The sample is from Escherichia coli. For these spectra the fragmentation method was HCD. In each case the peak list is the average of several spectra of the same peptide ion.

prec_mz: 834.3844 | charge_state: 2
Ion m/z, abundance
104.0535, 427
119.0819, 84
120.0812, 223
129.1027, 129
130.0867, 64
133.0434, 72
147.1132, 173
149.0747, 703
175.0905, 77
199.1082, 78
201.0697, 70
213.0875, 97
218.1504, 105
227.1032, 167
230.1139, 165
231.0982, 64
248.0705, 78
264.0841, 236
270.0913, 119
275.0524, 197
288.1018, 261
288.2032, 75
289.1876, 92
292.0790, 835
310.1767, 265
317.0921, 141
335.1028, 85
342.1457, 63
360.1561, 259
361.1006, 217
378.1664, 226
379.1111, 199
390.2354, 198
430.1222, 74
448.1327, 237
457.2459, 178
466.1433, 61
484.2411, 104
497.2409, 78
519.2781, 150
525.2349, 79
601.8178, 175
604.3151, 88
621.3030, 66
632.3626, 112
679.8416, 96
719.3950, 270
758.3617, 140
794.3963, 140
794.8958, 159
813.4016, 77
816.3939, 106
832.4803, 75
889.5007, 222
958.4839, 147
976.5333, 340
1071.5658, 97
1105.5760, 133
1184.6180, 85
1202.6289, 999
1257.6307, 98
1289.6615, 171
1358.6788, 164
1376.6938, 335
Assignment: MC(cam)SSPESGLSLETAAK
Match probability: 0.99
Modified residues: carbamidomethylation on C2; Formula: C67H114N18O27S2; Theoretical neutral mass: 1666.7542 Da; Intensity explained: 62%; Order not shown by the fragments: M1-C2
Annotated peaks: 147.11 y1 +K, 218.15 y2 +A, 289.19 y3 +A, 390.24 y4 +T, 519.28 y5 +E, 632.36 y6 +L, 719.40 y7 +S, 832.48 y8 +L, 889.50 y9 +G, 976.53 y10 +S, 1105.58 y11 +E, 1202.63 y12 +P, 601.82 y12²⁺, 1289.66 y13 +S, 1376.69 y14 +S, 292.08 b2 +MC(cam), 379.11 b3 +S, 466.14 b4 +S, 129.10 y1-H2O, 130.09 y1-NH3, 1184.62 y12-H2O, 1358.68 y14-H2O, 679.84 y14-H2O²⁺, 361.10 b3-H2O, 448.13 b4-H2O, 264.08 a2, 199.11 internal PE-CO, 213.09 internal ET-H2O, 227.10 internal PE, 231.10 internal ET, 248.07 internal C(cam)S, 317.09 internal C(cam)SS-H2O, 335.10 internal C(cam)SS, 484.24 internal PESGL, 104.05 imm(M), 133.04 imm(C(cam))